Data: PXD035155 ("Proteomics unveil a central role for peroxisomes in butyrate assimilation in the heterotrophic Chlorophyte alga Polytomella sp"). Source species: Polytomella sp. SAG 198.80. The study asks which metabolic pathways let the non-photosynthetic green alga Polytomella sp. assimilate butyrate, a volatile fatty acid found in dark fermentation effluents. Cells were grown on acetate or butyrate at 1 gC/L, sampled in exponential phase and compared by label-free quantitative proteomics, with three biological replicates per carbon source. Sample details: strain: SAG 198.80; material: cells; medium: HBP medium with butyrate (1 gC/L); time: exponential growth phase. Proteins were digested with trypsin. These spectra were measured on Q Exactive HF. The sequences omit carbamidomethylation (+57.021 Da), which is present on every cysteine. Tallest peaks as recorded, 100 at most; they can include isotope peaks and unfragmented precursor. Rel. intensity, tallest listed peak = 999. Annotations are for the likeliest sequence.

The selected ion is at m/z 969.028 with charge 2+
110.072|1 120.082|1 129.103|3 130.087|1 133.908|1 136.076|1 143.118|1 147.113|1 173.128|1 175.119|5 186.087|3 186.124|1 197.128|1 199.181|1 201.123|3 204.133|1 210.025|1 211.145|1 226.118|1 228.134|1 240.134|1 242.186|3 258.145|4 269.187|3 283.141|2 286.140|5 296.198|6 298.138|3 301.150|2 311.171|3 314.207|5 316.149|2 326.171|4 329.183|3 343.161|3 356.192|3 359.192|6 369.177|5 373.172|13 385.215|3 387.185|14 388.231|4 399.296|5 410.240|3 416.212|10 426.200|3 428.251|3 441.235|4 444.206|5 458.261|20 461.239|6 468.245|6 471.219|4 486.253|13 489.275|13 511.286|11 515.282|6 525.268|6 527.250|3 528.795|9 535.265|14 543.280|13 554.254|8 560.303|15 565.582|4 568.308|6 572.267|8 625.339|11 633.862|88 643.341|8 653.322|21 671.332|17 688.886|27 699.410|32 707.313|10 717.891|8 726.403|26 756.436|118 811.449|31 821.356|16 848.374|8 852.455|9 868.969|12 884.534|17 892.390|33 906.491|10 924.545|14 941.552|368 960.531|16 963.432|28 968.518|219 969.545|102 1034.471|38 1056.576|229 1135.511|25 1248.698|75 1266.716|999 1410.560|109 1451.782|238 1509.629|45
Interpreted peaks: 175.119 (y1); 388.231 (y3); 489.275 (y4); 699.410 (y6); 756.436 (y7); 884.534 (y8); 941.552 (y9); 1056.576 (y10); 528.795 (y10^2); 1266.716 (y12); 633.862 (y12^2); 1451.782 (y14); 726.403 (y14^2); 811.449 (y16^2); 868.969 (y17^2); 201.123 (b2); 316.149 (b3); 373.172 (b4); 486.253 (b5); 543.280 (b6); 671.332 (b7); 1248.698 (y12-H2O); 625.339 (y12-NH3^2); 688.886 (y13-H2O^2); 717.891 (y14-NH3^2); 298.138 (b3-H2O); 468.245 (b5-H2O); 525.268 (b6-H2O); 653.322 (b7-H2O); 173.128 (a2); 458.261 (a5); 515.282 (a6); 643.341 (a7); 960.531 (parent-NH3^2); 186.087 (internal GQ); 186.124 (internal GK); 211.145 (internal PI); 226.118 (internal QP); 228.134 (internal GLG); 283.141 (internal GQP); 286.140 (internal DGL); 301.150 (internal DGK); 311.171 (internal LTN-H2O); 326.171 (internal PID); 329.183 (internal LTN); 343.161 (internal DGLG); 356.192 (internal GLGQ); 387.185 (internal TDGL); 428.251 (internal LTNV); 511.286 (internal PIDGK); 568.308 (internal PIDGKG)
Proposed sequence: VTDGLGQPIDGKGPLTNVR (prob. 99%)
Mods: none; Monoisotopic mass: 1936.0378 Da; Cleavages seen: 14 of 18; Protein: ATP synthase subunit alpha (PPAR00522_LOCUS16928, A0A7S0V9Y1); Position in protein: 163-181; Precursor neutral mass: 1936.041 Da; Residues whose order the peaks leave open: V1-T2, P8-I9, P14-L15, N17-V18